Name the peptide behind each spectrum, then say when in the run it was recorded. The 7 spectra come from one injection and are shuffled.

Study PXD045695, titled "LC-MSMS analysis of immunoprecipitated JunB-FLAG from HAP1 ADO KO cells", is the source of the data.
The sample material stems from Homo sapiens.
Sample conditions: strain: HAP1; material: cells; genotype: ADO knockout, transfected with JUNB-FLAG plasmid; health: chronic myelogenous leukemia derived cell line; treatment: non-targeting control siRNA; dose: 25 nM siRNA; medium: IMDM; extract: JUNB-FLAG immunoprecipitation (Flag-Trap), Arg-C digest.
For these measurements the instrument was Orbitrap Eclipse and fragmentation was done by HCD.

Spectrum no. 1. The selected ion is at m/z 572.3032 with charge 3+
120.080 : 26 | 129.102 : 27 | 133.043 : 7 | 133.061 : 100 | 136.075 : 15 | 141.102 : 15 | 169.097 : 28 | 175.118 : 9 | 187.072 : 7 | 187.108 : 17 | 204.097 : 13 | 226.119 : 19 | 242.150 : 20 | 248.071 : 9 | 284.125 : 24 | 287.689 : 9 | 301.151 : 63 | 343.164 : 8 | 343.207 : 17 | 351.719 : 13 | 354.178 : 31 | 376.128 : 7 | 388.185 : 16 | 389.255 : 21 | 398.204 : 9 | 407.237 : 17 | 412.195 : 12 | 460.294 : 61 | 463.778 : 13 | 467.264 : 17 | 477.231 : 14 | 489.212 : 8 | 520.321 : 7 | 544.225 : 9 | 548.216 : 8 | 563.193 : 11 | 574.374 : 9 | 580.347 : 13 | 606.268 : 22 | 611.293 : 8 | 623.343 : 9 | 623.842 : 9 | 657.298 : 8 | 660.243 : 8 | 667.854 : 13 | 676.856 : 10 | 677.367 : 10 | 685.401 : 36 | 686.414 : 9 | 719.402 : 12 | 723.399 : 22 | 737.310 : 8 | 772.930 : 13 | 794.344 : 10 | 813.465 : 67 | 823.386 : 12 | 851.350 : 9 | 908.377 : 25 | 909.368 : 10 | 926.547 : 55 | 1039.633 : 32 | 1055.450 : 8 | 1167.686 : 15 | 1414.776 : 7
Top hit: KLFAPQQILQC(+57.02)SPAN, 99%
Marked peaks: 133.061 [y1]; 204.097 [y2]; 301.151 [y3]; 388.185 [y4]; 548.216 [y5]; 389.255 [b3]; 460.294 [b4]; 685.401 [b6]; 343.207 [b6²⁺]; 813.465 [b7]; 407.237 [b7²⁺]; 926.547 [b8]; 463.778 [b8²⁺]; 1039.633 [b9]; 520.321 [b9²⁺]; 1167.686 [b10]; 187.072 [y2-NH3]; 284.125 [y3-NH3]; 141.102 [int. AP-CO]; 169.097 [int. AP]; 226.119 [int. PQ]; 242.150 [int. QI]; 248.071 [int. C(+57.02)S]; 354.178 [int. PQQ]; 376.128 [int. QC(+57.02)S]; 467.264 [int. PQQI]; 489.212 [int. LQC(+57.02)S]; 580.347 [int. PQQIL]; 120.080 [Imm-F]; 133.043 [Imm-C(cam)]
Recorded at 53.7 min

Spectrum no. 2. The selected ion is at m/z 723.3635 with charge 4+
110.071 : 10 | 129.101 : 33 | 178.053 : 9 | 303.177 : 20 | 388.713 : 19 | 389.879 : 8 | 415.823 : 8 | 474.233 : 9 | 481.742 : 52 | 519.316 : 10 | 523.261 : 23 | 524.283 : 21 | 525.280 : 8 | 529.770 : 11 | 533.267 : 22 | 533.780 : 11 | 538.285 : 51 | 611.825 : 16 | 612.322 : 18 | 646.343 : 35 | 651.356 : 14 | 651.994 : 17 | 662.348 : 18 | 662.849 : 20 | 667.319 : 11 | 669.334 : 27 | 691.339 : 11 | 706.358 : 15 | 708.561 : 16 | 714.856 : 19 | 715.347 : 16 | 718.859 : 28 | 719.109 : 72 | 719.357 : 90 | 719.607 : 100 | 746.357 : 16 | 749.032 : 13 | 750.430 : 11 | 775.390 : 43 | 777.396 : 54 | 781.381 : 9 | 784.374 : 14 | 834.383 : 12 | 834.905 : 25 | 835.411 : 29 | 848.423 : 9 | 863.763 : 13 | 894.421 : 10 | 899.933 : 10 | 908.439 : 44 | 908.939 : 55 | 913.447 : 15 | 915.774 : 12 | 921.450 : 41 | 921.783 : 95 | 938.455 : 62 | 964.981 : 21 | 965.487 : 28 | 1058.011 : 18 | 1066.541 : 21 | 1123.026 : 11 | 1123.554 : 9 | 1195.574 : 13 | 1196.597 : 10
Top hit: KPRHQEGEIFDTEKEKYEITEQR, 99%
Marked peaks: 303.177 [y2]; 533.267 [y4]; 646.343 [y5]; 775.390 [y6]; 938.455 [y7]; 1066.541 [y8]; 533.780 [y8²⁺]; 662.348 [y10²⁺]; 777.396 [y12²⁺]; 834.905 [y13²⁺]; 908.439 [y14²⁺]; 964.981 [y15²⁺]; 1058.011 [y17²⁺]; 921.450 [y22³⁺]; 691.339 [y22⁴⁺]; 519.316 [b4]; 388.713 [b6²⁺]; 481.742 [b8²⁺]; 538.285 [b9²⁺]; 611.825 [b10²⁺]; 669.334 [b11²⁺]; 784.374 [b13²⁺]; 523.261 [b13³⁺]; 848.423 [b14²⁺]; 749.032 [b18³⁺]; 899.933 [y14-NH3²⁺]; 529.770 [b9-NH3²⁺]; 718.859 [precursor-H2O⁴⁺]; 719.109 [precursor-NH3⁴⁺]; 110.071 [Imm-H]; 612.322 [b10²⁺ isotope]; 662.849 [y10²⁺ isotope]; 719.357 [precursor-NH3⁴⁺ isotope]; 719.607 [precursor-NH3⁴⁺ 2nd isotope]; 835.411 [y13²⁺ isotope]; 908.939 [y14²⁺ isotope]; 921.783 [y22³⁺ isotope]; 965.487 [y15²⁺ isotope]
Recorded at 26.9 min

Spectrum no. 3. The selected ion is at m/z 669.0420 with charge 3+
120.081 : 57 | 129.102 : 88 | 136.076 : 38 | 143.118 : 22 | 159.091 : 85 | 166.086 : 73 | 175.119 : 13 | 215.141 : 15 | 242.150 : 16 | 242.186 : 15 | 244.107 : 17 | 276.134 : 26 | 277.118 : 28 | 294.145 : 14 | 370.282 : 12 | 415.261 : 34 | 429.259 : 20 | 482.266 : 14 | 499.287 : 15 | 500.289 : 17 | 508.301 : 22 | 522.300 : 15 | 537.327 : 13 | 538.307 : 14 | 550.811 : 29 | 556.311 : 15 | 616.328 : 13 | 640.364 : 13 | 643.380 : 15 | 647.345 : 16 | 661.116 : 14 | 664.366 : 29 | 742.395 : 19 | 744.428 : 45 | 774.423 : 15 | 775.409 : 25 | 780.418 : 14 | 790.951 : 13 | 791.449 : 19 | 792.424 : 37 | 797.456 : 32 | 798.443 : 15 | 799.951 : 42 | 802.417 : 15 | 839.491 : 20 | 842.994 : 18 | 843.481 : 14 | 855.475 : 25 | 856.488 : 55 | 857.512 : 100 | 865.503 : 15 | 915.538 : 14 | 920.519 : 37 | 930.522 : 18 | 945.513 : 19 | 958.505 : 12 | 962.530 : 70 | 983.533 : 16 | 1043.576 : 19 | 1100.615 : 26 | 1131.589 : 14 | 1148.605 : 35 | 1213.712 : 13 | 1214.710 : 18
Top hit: LKKSADTLWGIQKELQF, 99%
Marked peaks: 166.086 [y1]; 294.145 [y2]; 664.366 [y5]; 792.424 [y6]; 962.530 [y8]; 1148.605 [y9]; 242.186 [b2]; 370.282 [b3]; 643.380 [b6]; 744.428 [b7]; 857.512 [b8]; 429.259 [b8²⁺]; 1043.576 [b9]; 522.300 [b9²⁺]; 1100.615 [b10]; 550.811 [b10²⁺]; 1213.712 [b11]; 799.951 [b14²⁺]; 856.488 [b15²⁺]; 920.519 [b16²⁺]; 276.134 [y2-H2O]; 277.118 [y2-NH3]; 647.345 [y5-NH3]; 774.423 [y6-H2O]; 775.409 [y6-NH3]; 945.513 [y8-NH3]; 1131.589 [y9-NH3]; 839.491 [b8-H2O]; 790.951 [b14-H2O²⁺]; 215.141 [int. TL]; 242.150 [int. IQ]; 244.107 [int. WG]; 499.287 [int. IQKE]; 120.081 [Imm-F]; 159.091 [Imm-W]; 791.449 [b14-H2O²⁺ isotope]; 1214.710 [b11 isotope]
Recorded at 56.4 min

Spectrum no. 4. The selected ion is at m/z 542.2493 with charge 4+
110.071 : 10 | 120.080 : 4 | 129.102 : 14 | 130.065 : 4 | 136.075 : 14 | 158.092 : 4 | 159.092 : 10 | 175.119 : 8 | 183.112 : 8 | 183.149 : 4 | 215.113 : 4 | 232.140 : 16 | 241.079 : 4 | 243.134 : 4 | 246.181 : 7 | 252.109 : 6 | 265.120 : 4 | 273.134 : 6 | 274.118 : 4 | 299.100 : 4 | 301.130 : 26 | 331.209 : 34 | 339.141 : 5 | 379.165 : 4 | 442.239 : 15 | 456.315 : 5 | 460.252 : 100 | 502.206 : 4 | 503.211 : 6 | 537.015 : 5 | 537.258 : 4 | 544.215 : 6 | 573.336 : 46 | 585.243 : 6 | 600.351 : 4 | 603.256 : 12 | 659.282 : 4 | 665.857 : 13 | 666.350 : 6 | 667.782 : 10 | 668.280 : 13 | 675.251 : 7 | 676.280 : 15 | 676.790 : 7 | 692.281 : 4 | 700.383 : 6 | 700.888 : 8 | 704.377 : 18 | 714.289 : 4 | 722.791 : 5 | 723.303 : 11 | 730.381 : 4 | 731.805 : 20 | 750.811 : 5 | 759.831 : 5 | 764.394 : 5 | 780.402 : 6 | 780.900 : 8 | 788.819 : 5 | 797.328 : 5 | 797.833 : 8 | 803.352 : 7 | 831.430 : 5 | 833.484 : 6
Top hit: YHNEMKSWEEQMIEVGR, 99%
Marked peaks: 175.119 [y1]; 232.140 [y2]; 331.209 [y3]; 460.252 [y4]; 573.336 [y5]; 704.377 [y6]; 301.130 [b2]; 544.215 [b4]; 675.251 [b5]; 803.352 [b6]; 603.256 [b9²⁺]; 667.782 [b10²⁺]; 731.805 [b11²⁺]; 797.328 [b12²⁺]; 158.092 [y1-NH3]; 215.113 [y2-NH3]; 442.239 [y4-H2O]; 788.819 [b12-NH3²⁺]; 273.134 [a2]; 243.134 [int. IE]; 252.109 [int. HN]; 274.118 [int. SW]; 110.071 [Imm-H]; 136.075 [Imm-Y]; 159.092 [Imm-W]; 668.280 [b10²⁺ isotope]; 797.833 [b12²⁺ isotope]
Recorded at 48.4 min

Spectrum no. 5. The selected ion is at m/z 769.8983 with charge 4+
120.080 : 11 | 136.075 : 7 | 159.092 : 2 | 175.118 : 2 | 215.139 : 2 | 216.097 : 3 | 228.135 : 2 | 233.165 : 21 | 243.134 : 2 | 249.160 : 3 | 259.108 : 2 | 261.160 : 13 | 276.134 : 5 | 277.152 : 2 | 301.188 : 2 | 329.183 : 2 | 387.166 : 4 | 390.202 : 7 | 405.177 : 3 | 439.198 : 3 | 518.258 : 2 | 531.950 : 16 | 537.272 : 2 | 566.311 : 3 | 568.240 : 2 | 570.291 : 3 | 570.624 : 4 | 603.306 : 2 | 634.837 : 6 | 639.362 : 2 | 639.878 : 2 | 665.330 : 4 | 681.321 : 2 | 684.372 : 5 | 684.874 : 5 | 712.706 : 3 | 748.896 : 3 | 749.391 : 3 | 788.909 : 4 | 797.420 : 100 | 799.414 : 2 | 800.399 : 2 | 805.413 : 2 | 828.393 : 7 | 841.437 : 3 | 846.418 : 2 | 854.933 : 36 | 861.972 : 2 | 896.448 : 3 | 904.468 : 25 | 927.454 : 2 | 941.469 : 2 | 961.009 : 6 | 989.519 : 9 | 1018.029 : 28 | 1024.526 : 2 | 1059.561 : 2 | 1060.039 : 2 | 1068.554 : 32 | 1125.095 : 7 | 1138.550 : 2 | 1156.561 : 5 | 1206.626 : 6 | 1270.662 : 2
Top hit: FLEFQYLTGGLVDPEVHGRISTEEAIR, 99%
Marked peaks: 175.118 [y1]; 566.311 [y10²⁺]; 634.837 [y11²⁺]; 684.372 [y12²⁺]; 748.896 [y13²⁺]; 797.420 [y14²⁺]; 531.950 [y14³⁺]; 854.933 [y15²⁺]; 570.291 [y15³⁺]; 904.468 [y16²⁺]; 961.009 [y17²⁺]; 989.519 [y18²⁺]; 1018.029 [y19²⁺]; 1068.554 [y20²⁺]; 712.706 [y20³⁺]; 1125.095 [y21²⁺]; 1206.626 [y22²⁺]; 1270.662 [y23²⁺]; 261.160 [b2]; 390.202 [b3]; 537.272 [b4]; 665.330 [b5]; 828.393 [b6]; 941.469 [b7]; 1156.561 [b10]; 788.909 [y14-NH3²⁺]; 846.418 [y15-NH3²⁺]; 1060.039 [y20-NH3²⁺]; 1138.550 [b10-H2O]; 233.165 [a2]; 800.399 [a6]; 215.139 [int. LT]; 216.097 [int. TGG]; 228.135 [int. GGL]; 243.134 [int. LE]; 249.160 [int. YL-CO]; 276.134 [int. FQ]; 277.152 [int. YL]; 329.183 [int. LTGG]; 387.166 [int. EFQ-H2O]; 405.177 [int. EFQ]; 439.198 [int. FQY]; 518.258 [int. LEFQ]; 568.240 [int. EFQY]; 120.080 [Imm-F]; 136.075 [Imm-Y]; 570.624 [y15³⁺ isotope]; 684.874 [y12²⁺ isotope]; 749.391 [y13²⁺ isotope]
Recorded at 63.3 min

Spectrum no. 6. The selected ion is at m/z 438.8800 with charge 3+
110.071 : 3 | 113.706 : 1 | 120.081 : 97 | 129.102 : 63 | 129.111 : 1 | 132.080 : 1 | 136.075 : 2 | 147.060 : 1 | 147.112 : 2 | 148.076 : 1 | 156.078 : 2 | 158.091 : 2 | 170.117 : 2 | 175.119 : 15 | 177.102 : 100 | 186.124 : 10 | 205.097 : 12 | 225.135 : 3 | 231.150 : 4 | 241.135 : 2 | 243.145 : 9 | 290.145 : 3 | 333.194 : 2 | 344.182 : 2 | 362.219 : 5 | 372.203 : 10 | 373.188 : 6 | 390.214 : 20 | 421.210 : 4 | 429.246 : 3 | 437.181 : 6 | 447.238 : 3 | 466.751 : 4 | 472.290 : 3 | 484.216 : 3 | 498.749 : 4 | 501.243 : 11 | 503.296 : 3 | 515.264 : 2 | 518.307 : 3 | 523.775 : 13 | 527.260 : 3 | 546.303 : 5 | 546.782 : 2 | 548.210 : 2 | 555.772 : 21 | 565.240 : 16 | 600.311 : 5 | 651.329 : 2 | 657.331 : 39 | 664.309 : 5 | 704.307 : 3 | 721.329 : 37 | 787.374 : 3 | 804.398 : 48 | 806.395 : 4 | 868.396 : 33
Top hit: GFGGKFGVQM(+15.99)DR, 99%
Marked peaks: 175.119 [y1]; 290.145 [y2]; 437.181 [y3]; 565.240 [y4]; 664.309 [y5]; 721.329 [y6]; 868.396 [y7]; 498.749 [y8²⁺]; 527.260 [y9²⁺]; 555.772 [y10²⁺]; 205.097 [b2]; 447.238 [b5]; 651.329 [b7]; 158.091 [y1-NH3]; 501.243 [y4-CH4SO]; 548.210 [y4-NH3]; 600.311 [y5-CH4SO]; 657.331 [y6-CH4SO]; 704.307 [y6-NH3]; 804.398 [y7-CH4SO]; 466.751 [y8-CH4SO²⁺]; 523.775 [y10-CH4SO²⁺]; 177.102 [a2]; 186.124 [int. GK]; 243.145 [int. GGK]; 333.194 [int. GKF]; 390.214 [int. FGGK]; 120.081 [Imm-F]
Recorded at 35.9 min

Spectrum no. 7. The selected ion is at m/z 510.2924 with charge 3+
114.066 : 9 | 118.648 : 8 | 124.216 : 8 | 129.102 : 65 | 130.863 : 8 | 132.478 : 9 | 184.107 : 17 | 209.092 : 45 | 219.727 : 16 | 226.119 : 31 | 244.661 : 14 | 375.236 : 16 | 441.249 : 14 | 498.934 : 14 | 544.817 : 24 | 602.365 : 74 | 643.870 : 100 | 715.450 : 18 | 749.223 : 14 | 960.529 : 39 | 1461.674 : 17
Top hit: NKPTKNMINIISR, 99%
Marked peaks: 375.236 [y3]; 244.661 [y4²⁺]; 602.365 [y5]; 715.450 [y6]; 960.529 [y8]; 544.817 [y9²⁺]; 643.870 [y11²⁺]; 441.249 [b4]; 226.119 [b2-NH3]
Recorded at 27.5 min